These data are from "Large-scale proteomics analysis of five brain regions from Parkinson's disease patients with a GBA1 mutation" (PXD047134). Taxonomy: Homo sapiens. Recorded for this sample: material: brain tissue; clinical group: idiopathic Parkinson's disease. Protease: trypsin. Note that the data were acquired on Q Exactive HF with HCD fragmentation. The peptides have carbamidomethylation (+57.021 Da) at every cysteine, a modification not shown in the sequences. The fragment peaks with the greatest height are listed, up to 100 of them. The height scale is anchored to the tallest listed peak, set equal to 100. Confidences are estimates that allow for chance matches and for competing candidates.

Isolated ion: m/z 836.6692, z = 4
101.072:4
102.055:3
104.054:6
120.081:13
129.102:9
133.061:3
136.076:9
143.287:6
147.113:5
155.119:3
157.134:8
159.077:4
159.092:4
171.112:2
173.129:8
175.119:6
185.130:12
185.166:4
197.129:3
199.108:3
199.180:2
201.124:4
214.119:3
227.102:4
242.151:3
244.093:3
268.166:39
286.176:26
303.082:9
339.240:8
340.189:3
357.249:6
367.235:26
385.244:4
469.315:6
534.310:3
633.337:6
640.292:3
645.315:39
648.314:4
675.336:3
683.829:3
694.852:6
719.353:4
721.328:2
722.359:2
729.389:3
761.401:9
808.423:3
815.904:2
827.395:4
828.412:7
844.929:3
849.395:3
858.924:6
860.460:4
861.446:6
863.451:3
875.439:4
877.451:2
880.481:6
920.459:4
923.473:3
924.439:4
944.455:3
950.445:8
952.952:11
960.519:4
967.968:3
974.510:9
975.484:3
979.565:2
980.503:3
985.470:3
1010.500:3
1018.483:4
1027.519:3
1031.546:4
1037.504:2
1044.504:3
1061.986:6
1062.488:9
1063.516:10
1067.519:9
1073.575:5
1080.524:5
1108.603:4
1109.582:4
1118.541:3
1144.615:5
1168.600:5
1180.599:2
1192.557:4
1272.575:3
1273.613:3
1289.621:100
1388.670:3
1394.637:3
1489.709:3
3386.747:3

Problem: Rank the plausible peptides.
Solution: {"KLNIPADQVELSMGMSADFQHAVEVGSTNVR": "very strong, 99%"}

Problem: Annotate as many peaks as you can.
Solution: 101.07 is imm Q, 102.06 is imm E, 104.05 is imm M, 120.08 is imm F, 175.12 is y1, 469.32 is b4, 633.34 is y6, 722.36 is y13++, 828.41 is b23+++, 858.92 is y16++, 861.45 is y8, 863.45 is b8-NH3, 880.48 is b8, 924.44 is y17++, 944.46 is y18-NH3++, 952.95 is y18++, 960.52 is y9, 979.57 is b9, 1018.48 is y19++, 1031.55 is y10, 1061.99 is y20++, 1062.49 is y20++ 13C, 1108.60 is b10, 1118.54 is y21++, 1168.60 is y11, 1192.56 is b22++

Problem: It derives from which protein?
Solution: Pyridoxal phosphate homeostasis protein (PLPBP, O94903), residues 211 to 241.

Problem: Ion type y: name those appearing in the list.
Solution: y1, y6, y8, y9, y10, y11, y13, y16, y17, y18, y19, y20 and y21.